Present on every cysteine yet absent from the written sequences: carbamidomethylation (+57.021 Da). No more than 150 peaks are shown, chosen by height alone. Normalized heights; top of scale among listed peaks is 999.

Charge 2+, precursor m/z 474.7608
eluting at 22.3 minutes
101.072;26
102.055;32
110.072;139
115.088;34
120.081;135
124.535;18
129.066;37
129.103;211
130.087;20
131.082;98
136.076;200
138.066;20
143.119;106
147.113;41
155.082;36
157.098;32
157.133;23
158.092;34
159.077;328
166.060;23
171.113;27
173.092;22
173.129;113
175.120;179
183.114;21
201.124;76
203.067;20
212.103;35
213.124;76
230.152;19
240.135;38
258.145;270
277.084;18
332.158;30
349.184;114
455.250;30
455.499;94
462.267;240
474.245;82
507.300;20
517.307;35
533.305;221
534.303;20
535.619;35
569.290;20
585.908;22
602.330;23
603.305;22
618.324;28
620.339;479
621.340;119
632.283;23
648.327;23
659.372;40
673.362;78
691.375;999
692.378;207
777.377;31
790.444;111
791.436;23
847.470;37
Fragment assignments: 175.120 = y1, 349.184 = y3, 462.267 = y4, 533.305 = y5, 620.339 = y6, 691.375 = y7, 790.444 = y8, 847.470 = y9, 159.077 = b2, 258.145 = b3, 158.092 = y1-NH3, 332.158 = y3-NH3, 602.330 = y6-H2O, 603.305 = y6-NH3, 673.362 = y7-H2O, 240.135 = b3-H2O, 131.082 = a2, 230.152 = a3, 129.103 = int. GV-CO, 143.119 = int. VA-CO, 157.098 = int. GV, 171.113 = int. VA, 173.129 = int. LS-CO, 183.114 = int. LS-H2O, 201.124 = int. LS, 534.303 = y5 13C, 621.340 = y6 13C, 692.378 = y7 13C
Possible sequences:
1) TGVASALSSR: 0.99
Formula: C38H69N13O15 | Theoretical neutral mass: 947.5036 Da | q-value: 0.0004 | From protein: Hemoglobin subunit gamma-2 (HBG2, P69892) | Protein positions: 136-145 | Residues whose order the peaks leave open: none

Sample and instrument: The specimen is from Homo sapiens. Sample conditions: material: brain tumor tissue; clinical group: meningioma. Enzyme used for proteolysis: trypsin. Fragmentation by HCD; spectra measured on Q Exactive.